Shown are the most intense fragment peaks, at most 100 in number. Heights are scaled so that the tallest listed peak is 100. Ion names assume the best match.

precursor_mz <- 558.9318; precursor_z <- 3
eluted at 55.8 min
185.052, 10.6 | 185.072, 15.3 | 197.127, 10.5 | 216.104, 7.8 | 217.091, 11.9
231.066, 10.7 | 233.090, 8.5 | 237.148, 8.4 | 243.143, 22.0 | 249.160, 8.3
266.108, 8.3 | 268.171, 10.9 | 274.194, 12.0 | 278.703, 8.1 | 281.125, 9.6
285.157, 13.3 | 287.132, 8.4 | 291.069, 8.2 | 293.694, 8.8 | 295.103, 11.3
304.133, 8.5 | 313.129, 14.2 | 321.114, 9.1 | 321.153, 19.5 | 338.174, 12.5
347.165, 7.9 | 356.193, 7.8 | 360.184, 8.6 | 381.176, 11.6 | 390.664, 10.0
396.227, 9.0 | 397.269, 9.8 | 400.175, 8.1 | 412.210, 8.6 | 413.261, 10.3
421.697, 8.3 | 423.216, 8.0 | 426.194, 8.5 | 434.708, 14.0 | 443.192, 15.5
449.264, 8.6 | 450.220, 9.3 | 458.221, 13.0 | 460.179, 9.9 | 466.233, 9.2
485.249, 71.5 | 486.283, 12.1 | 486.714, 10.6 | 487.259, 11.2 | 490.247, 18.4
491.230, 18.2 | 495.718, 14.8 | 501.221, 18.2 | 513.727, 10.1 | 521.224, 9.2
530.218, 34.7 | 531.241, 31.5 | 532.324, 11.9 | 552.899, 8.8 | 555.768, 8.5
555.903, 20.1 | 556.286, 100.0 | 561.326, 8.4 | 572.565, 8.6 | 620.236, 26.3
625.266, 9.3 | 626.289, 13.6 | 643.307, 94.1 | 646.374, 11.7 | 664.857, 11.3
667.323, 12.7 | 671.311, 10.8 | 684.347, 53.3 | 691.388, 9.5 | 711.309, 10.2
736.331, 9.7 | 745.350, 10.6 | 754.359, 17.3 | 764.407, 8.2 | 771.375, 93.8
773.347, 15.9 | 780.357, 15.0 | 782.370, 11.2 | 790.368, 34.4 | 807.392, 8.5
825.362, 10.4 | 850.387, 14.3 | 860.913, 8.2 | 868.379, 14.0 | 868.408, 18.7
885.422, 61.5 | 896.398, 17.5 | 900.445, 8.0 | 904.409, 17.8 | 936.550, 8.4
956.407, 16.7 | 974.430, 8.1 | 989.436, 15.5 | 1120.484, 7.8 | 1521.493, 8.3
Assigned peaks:
m/z 485.249: y3
m/z 556.286: y4
m/z 684.347: y5
m/z 771.375: y6
m/z 885.422: y7
m/z 530.218: b5
m/z 643.307: b6
m/z 790.368: b7
m/z 904.409: b8
m/z 321.153: y2-NH3
m/z 667.323: y5-NH3
m/z 754.359: y6-NH3
m/z 868.408: y7-NH3
m/z 434.708: y7-NH3²⁺
m/z 773.347: b7-NH3
m/z 974.430: b9-NH3
m/z 285.157: int GNL
m/z 287.132: int SQA
Top candidate: DDKGNLFNSQAFYR 99%
PTMs: none
Calculated mass: 1673.7798 Da
Explained intensity: 42%
From protein: Bile acid-CoA:amino acid N-acyltransferase (Baat, Q63276)
Residues: 38-51
Observed mass: 1673.774 Da
Residues the ladder does not order: D1-N5, F12-R14

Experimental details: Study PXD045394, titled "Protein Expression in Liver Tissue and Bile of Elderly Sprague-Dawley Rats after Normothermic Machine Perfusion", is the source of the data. The biological material was derived from Rattus norvegicus. Liver tissue homogenized and lyophilized; bile after 6 h perfusion; FASP digestion and desalting; nanoHPLC (UltiMate 3000) coupled to ESI-QTOF Impact II; ProteinScape label-free quantification, emPAI for bile. The sample: strain: Sprague-Dawley; material: liver tissue. The peptides come from proteins digested with trypsin. For these measurements the instrument was impact II.